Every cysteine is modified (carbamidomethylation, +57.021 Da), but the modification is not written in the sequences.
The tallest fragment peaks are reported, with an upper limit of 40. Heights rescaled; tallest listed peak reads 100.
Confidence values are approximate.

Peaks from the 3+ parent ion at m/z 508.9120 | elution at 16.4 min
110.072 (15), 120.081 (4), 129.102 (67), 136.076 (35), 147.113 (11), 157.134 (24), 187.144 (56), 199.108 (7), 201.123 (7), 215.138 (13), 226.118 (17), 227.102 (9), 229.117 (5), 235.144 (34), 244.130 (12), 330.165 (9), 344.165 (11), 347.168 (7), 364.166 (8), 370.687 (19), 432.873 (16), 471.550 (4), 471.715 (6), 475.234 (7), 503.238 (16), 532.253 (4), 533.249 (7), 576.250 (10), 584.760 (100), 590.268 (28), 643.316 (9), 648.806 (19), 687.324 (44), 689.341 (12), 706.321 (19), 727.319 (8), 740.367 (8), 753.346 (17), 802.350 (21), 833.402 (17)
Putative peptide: IDKPENTHGWGRD
Confidence: 0.99
Mods: none
Share of listed intensity explained: 37%
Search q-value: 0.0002
From protein: DUF1907 domain-containing protein (PSYICH_LOCUS12050, A0A9P0D0Y3)
Location: 324-336
Precursor neutral mass: 1523.714 Da
Residues whose order the peaks leave open: P4-E5, N6-T7, G11-D13
Identified fragments: y10^2 584.760; y5 590.268; y12^2 706.321; y11^2 648.806; y11^3 432.873; precursor-17^3 503.238; H immonium 110.072; y10-17^2 576.250; y6^2 364.166; y6 727.319; y4 533.249; a2 201.123; y3 347.168; y8^2 471.715; b2 229.117

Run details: Material from Psylliodes chrysocephalus was analysed. Conditions of this sample: material: whole body, adult females (pool of 4). Digestion was done with trypsin. Recorded with HCD fragmentation (instrument: Q Exactive).